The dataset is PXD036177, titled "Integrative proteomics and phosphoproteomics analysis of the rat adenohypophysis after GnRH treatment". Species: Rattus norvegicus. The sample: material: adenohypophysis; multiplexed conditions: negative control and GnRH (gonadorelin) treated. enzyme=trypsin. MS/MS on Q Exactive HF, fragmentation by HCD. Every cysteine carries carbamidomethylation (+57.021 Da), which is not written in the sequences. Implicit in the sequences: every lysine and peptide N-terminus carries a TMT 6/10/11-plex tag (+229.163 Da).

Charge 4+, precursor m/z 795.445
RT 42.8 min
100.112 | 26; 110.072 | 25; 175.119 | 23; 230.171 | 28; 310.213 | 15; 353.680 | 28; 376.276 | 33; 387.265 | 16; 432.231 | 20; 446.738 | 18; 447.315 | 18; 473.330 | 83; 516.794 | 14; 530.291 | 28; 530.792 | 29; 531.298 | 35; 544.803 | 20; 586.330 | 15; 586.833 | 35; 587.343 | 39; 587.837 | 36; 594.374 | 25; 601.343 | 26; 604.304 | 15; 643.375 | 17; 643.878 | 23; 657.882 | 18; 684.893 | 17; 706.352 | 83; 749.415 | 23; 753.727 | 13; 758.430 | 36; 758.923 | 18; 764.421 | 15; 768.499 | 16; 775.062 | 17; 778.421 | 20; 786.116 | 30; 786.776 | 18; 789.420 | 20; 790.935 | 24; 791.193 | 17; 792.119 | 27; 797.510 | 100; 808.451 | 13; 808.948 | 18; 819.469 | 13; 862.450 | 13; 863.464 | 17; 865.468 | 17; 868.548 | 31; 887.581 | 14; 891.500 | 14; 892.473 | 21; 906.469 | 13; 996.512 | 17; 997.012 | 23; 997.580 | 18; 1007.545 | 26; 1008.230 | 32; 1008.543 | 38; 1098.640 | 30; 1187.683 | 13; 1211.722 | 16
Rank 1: KVSVTVDYIRPASPATETVPAFSER - 0.90
Modifications: only the fixed ones
Elemental formula: C137[13C]8H234N34[15N]2O43
Calculated mass: 3177.7440 Da
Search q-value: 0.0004
Organism: Rattus norvegicus
Neutral mass: 3177.751 Da
Residues whose order the peaks leave open: K1-S3, V4-D7, Y8-P14, A15-E17, P20-E24
Ions assigned:
175.119	y1
230.171	whole tag
353.680	y6(2+)
387.265	b3(2+)
594.374	b7(2+)
604.304	y11(2+)
706.352	y6
758.430	b17(3+)
790.935	parent-H2O(4+)
791.193	parent-NH3(4+)
792.119	b18(3+)
906.469	y8
996.512	y18(2+)
997.012	y18(2+) 13C
1187.683	b18(2+)